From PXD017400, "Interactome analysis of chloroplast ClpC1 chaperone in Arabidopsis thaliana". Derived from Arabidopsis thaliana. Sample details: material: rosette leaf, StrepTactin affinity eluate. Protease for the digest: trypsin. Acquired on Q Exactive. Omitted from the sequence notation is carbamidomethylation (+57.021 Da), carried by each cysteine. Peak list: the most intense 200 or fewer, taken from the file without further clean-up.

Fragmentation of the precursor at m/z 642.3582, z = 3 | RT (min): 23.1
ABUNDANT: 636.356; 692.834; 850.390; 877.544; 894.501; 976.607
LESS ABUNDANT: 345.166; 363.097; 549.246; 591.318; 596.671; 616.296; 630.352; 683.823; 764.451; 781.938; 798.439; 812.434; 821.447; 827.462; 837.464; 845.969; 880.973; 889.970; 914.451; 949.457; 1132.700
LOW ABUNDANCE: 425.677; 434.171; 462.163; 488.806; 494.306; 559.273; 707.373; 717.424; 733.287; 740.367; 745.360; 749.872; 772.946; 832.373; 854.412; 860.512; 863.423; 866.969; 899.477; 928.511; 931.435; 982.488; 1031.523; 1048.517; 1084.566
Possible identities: {"HPQEGPFGVVINRPLHK": "99%"}
Modifications: none
Elemental formula: C88H137N27O22
Calculated monoisotopic mass: 1924.0431 Da
Bond coverage: 13 of 16
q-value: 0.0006
Fragment matches: 345.166 = b3-H2O; 488.806 = y8²⁺; 494.306 = y4; 549.246 = b5; 596.671 = y16³⁺; 636.356 = parent-H2O³⁺; 707.373 = b13-H2O²⁺; 717.424 = y13²⁺; 764.451 = y6; 772.946 = y14-H2O²⁺; 781.938 = y14²⁺; 812.434 = b15-H2O²⁺; 821.447 = b15²⁺; 832.373 = b8-H2O; 837.464 = y15-NH3²⁺; 845.969 = y15²⁺; 850.390 = b8; 860.512 = y7-NH3; 877.544 = y7; 880.973 = b16-H2O²⁺; 889.970 = b16²⁺; 894.501 = y16²⁺; 931.435 = b9-H2O; 949.457 = b9; 976.607 = y8; 1048.517 = b10; 1132.700 = y10